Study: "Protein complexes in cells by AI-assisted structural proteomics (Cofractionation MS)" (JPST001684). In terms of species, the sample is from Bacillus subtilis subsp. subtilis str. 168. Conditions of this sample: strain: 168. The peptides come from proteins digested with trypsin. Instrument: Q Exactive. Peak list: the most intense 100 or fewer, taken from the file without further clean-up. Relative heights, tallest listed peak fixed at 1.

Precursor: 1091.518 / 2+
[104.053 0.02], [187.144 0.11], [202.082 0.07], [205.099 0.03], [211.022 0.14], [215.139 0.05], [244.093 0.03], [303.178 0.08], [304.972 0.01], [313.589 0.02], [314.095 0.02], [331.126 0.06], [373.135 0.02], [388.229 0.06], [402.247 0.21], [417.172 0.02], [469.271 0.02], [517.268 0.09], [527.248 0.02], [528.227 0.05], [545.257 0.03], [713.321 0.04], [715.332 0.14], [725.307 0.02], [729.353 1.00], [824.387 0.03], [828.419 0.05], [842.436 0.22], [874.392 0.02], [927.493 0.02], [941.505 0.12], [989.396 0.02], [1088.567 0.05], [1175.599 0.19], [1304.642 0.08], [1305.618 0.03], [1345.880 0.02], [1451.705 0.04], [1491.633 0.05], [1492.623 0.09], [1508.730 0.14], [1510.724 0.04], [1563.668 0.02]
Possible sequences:
1. TLSNEEGFESFVIPDDVGGR[Methyl] - 0.70
2. TLSNEEGFESFVIPDD[Methyl]VGGR - 0.15
Localization is not certain.
From protein: Glucose-6-phosphate isomerase (pgi, P80860)
Protein positions: 188-207
Explained peaks, assuming the first:
- y(3)+, 303.178
- y(4)+, 402.247
- y(5)+, 517.268
- y(7)+, 729.353
- y(8)+, 842.436
- y(9)+, 941.505
- y(10)+, 1088.567
- y(11)+, 1175.599
- y(12)+, 1304.642
- y(13)+, 1451.705
- y(14)+, 1508.730
- b(2)+, 215.139
- b(5)+, 545.257
- b(5)-H2O+, 527.248
- b(5)-NH3+, 528.227
- b(7)-H2O+, 713.321
- a(2)+, 187.144
- int. SN, 202.082
- int. GF, 205.099
- int. NE, 244.093
- int. SNE, 331.126
- int. NEE, 373.135